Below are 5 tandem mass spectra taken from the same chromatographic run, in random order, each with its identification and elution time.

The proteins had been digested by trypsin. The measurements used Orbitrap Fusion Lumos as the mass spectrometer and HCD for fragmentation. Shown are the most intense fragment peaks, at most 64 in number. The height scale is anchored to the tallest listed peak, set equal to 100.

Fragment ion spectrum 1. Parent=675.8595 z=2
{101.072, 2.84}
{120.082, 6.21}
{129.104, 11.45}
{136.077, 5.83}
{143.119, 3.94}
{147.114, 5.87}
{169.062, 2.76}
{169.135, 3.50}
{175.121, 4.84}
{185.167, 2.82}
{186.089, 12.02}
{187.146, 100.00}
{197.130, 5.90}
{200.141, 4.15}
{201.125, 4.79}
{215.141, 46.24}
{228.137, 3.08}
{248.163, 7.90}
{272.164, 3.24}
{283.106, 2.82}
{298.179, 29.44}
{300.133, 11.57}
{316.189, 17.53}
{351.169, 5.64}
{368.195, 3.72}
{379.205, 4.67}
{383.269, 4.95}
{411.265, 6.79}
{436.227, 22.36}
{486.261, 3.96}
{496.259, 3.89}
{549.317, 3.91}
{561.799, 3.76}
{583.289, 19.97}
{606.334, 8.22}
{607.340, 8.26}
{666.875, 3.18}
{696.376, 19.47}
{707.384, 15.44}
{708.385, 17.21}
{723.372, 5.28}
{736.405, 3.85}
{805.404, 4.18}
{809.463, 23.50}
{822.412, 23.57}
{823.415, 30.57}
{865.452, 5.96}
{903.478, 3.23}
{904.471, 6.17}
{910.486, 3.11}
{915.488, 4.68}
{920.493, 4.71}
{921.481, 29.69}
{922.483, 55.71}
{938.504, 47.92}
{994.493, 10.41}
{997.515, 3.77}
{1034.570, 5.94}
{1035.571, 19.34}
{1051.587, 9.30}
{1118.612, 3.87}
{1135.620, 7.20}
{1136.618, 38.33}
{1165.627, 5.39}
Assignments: 175.121: y1, 496.259: y4, 583.289: y5, 696.376: y6, 809.463: y7, 938.504: y8, 1051.587: y9, 1165.627: y10, 186.089: b2, 300.133: b3, 920.493: y8-H2O, 921.481: y8-NH3, 1034.570: y9-NH3, 169.062: b2-NH3, 283.106: b3-NH3, 120.082: F immonium
Best candidate: ANNIELISSSFR - secure
Another precursor seems to contribute: TLTIVDTGIGMTK [z=2] - 147.114: y1, 215.141: b2, 248.163: y2, 316.189: b3, 379.205: y3, 436.227: y4, 606.334: y6, 707.384: y7, 822.412: y8, 1135.620: y11
RT (min): 56.3

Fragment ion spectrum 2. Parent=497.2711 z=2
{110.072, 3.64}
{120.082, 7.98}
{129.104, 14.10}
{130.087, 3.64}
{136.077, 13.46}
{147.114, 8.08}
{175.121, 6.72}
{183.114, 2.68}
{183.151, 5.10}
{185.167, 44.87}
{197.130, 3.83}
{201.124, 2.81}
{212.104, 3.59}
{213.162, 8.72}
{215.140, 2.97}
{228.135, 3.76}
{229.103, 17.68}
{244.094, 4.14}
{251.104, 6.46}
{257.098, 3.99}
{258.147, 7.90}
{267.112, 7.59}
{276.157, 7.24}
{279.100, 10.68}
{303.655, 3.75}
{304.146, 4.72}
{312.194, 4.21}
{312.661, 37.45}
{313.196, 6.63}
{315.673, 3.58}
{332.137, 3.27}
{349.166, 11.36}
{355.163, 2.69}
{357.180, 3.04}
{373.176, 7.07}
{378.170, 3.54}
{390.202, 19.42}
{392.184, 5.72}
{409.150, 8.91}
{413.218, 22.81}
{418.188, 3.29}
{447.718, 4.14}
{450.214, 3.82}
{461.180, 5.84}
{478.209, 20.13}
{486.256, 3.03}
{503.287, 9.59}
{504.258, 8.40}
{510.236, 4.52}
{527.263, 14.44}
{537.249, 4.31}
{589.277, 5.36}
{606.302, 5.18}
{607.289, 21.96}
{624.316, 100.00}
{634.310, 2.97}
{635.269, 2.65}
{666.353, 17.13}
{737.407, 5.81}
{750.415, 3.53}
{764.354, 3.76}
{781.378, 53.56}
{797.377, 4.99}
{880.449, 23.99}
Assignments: 147.114: y1, 276.157: y2, 390.202: y3, 503.287: y4, 666.353: y5, 781.378: y6, 880.449: y7, 213.162: b2, 129.104: y1-H2O, 130.087: y1-NH3, 258.147: y2-H2O, 373.176: y3-NH3, 486.256: y4-NH3, 764.354: y6-NH3, 185.167: a2, 357.180: int LNE, 378.170: int VDY, 392.184: int DYL, 136.077: Y immonium
Best candidate: IVDYLNEK - secure
RT (min): 46.1

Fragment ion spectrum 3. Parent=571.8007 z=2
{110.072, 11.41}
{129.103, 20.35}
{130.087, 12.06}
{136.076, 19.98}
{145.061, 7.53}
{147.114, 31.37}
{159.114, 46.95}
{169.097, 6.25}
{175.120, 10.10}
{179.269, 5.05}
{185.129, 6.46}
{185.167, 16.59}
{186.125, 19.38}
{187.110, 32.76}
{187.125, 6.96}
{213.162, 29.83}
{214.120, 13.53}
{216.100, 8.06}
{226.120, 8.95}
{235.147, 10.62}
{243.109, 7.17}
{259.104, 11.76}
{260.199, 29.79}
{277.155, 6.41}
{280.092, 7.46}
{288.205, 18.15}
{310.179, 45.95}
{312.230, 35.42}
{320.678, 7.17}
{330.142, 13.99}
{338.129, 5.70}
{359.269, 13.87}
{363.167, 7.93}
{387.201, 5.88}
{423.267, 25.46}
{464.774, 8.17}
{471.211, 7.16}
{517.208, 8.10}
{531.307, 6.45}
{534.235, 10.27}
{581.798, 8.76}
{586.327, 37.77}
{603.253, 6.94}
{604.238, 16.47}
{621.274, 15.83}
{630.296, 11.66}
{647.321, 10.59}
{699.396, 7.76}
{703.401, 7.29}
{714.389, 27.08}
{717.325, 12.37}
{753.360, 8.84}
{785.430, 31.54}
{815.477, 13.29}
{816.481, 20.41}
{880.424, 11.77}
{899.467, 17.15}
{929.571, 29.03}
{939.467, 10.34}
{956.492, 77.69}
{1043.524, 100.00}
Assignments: 147.114: y1, 310.179: y2, 423.267: y3, 586.327: y4, 714.389: y5, 785.430: y6, 899.467: y7, 956.492: y8, 1043.524: y9, 187.110: b2, 129.103: y1-H2O, 130.087: y1-NH3, 939.467: y8-NH3, 169.097: b2-H2O, 226.120: b3-H2O, 159.114: a2, 145.061: int SG, 243.109: int GNA, 259.104: int SGN, 330.142: int SGNA, 363.167: int AQY, 136.076: Y immonium
Best candidate: VSGNAQYIYK - secure
RT (min): 37.0

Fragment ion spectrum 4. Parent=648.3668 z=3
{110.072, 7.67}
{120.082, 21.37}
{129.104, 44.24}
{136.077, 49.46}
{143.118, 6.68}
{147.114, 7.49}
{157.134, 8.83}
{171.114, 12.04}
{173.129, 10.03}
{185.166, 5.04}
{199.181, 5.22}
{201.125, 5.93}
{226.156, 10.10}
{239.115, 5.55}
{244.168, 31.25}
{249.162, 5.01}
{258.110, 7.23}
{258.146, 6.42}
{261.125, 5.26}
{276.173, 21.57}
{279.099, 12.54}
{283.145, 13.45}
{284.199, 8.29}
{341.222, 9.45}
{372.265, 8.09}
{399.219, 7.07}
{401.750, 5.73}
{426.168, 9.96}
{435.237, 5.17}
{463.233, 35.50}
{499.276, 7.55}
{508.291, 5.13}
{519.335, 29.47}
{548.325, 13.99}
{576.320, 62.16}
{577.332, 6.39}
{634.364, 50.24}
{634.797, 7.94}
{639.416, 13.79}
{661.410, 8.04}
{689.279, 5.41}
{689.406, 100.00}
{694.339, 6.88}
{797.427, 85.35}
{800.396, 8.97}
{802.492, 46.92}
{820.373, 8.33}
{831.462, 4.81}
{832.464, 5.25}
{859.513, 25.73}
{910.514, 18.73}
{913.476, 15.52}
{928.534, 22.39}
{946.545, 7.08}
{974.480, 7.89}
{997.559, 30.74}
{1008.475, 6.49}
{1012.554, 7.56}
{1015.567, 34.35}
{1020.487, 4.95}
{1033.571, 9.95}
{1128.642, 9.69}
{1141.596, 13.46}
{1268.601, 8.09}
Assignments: 147.114: y1, 244.168: y2, 372.265: y3, 519.335: y4, 634.364: y5, 797.427: y6, 399.219: y6++, 910.514: y7, 499.276: y8++, 1141.596: y10, 463.233: b4, 576.320: b5, 689.406: b6, 802.492: b7, 401.750: b7++, 859.513: b8, 946.545: b9, 1033.571: b10, 129.104: y1-H2O, 226.156: y2-H2O, 928.534: b9-H2O, 1015.567: b10-H2O, 508.291: b10-H2O++, 435.237: a4, 548.325: a5, 661.410: a6, 143.118: int IG-CO, 171.114: int IG, 173.129: int SL-CO, 201.125: int SL, 239.115: int TH, 258.146: int IGS, 276.173: int FK, 279.099: int YD, 284.199: int LIG, 426.168: int YDF, 110.072: H immonium, 120.082: F immonium, 136.077: Y immonium
Best candidate: (-17.03)-QLTHLLIGSSLYDFKPK - secure
RT (min): 58.3

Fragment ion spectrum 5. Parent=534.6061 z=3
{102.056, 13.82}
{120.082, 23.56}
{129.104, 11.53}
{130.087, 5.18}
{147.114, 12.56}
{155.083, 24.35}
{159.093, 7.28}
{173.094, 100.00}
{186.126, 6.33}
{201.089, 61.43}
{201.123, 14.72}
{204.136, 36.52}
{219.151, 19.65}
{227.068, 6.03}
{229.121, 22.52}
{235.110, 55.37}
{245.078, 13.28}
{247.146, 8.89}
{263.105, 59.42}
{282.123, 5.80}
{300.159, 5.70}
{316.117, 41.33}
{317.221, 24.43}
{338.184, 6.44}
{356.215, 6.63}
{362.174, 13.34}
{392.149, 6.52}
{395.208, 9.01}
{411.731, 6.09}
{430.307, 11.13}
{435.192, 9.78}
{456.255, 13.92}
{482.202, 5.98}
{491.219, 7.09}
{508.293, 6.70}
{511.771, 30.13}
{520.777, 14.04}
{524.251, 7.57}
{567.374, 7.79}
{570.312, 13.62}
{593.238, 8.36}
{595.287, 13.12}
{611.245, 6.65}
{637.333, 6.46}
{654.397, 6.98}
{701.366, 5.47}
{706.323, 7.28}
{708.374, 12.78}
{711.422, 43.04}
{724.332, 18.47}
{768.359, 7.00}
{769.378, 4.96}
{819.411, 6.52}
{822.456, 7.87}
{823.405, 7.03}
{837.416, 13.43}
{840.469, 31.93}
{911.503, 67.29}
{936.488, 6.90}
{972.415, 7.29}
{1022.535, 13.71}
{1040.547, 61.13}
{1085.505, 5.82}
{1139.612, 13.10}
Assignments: 147.114: y1, 204.136: y2, 317.221: y3, 430.307: y4, 654.397: y6, 711.422: y7, 356.215: y7++, 840.469: y8, 911.503: y9, 456.255: y9++, 1040.547: y10, 520.777: y10++, 1139.612: y11, 570.312: y11++, 701.366: y13++, 201.089: b2, 316.117: b3, 129.104: y1-H2O, 130.087: y1-NH3, 186.126: y2-H2O, 822.456: y8-H2O, 411.731: y8-H2O++, 1022.535: y10-H2O, 511.771: y10-H2O++, 173.094: a2, 201.123: int VE-CO, 219.151: int FV-CO, 227.068: int ED-H2O, 229.121: int VE, 235.110: int DF-CO, 245.078: int ED, 247.146: int FV, 263.105: int DF, 282.123: int GSH, 300.159: int VEA, 338.184: int SHI, 362.174: int DFV, 392.149: int EDF, 395.208: int GSHI, 491.219: int EDFV, 102.056: E immonium, 120.082: F immonium
Best candidate: AEDFVEAEGSHIIGK - secure
RT (min): 53.9